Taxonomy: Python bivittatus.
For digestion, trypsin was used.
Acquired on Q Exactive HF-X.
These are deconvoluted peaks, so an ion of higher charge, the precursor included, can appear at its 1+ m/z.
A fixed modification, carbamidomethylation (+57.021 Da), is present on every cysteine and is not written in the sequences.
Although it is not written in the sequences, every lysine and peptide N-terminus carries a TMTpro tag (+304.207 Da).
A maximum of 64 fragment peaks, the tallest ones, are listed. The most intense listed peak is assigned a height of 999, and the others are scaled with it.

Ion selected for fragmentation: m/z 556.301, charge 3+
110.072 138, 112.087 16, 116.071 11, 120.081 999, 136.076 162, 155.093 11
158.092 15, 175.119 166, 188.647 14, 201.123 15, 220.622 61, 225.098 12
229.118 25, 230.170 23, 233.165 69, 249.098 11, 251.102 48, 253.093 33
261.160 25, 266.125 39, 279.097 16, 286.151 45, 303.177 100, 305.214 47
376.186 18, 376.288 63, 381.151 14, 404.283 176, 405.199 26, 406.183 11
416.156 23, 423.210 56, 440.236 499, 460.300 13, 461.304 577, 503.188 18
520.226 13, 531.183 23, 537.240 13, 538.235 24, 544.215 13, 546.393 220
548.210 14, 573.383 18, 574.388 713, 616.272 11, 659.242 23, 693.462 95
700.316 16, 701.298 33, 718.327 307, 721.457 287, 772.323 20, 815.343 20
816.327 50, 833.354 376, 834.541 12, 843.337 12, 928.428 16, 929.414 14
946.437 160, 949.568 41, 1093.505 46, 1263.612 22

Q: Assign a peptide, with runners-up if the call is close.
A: VGLFLDYDHQR, 99%

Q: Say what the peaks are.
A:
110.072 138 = H immonium, 112.087 16 = R-NH3 immonium, 116.071 11 = unknown, 120.081 999 = F immonium, 136.076 162 = Y immonium, 155.093 11 = unknown
158.092 15 = y1-NH3, 175.119 166 = y1, 188.647 14 = unknown, 201.123 15 = internal LD-CO, 220.622 61 = y3++, 225.098 12 = internal DH-CO
229.118 25 = internal LD, 230.170 23 = unknown, 233.165 69 = internal LF-CO, 249.098 11 = unknown, 251.102 48 = internal DY-CO, 253.093 33 = internal DH
261.160 25 = internal LF, 266.125 39 = internal HQ, 279.097 16 = internal DY, 286.151 45 = y2-NH3, 303.177 100 = y2, 305.214 47 = cleaved tag
376.186 18 = internal FLD, 376.288 63 = a1, 381.151 14 = internal DHQ, 404.283 176 = b1, 405.199 26 = unknown, 406.183 11 = unknown
416.156 23 = internal YDH, 423.210 56 = y3-NH3, 440.236 499 = y3, 460.300 13 = unknown, 461.304 577 = b2, 503.188 18 = unknown
520.226 13 = unknown, 531.183 23 = internal DYDH, 537.240 13 = unknown, 538.235 24 = y4-NH3, 544.215 13 = internal YDHQ, 546.393 220 = a3
548.210 14 = unknown, 573.383 18 = unknown, 574.388 713 = b3, 616.272 11 = unknown, 659.242 23 = unknown, 693.462 95 = a4
700.316 16 = y5-H2O, 701.298 33 = y5-NH3, 718.327 307 = y5, 721.457 287 = b4, 772.323 20 = unknown, 815.343 20 = y6-H2O
816.327 50 = y6-NH3, 833.354 376 = y6, 834.541 12 = b5, 843.337 12 = unknown, 928.428 16 = y7-H2O, 929.414 14 = y7-NH3
946.437 160 = y7, 949.568 41 = b6, 1093.505 46 = y8, 1263.612 22 = y10

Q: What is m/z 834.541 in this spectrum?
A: m/z 834.541 represents b5, namely the first 5 residues (VGLFL), charge 1+.

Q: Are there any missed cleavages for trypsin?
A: No missed sites.

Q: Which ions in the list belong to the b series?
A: b1, b2, b3, b4, b5 and b6.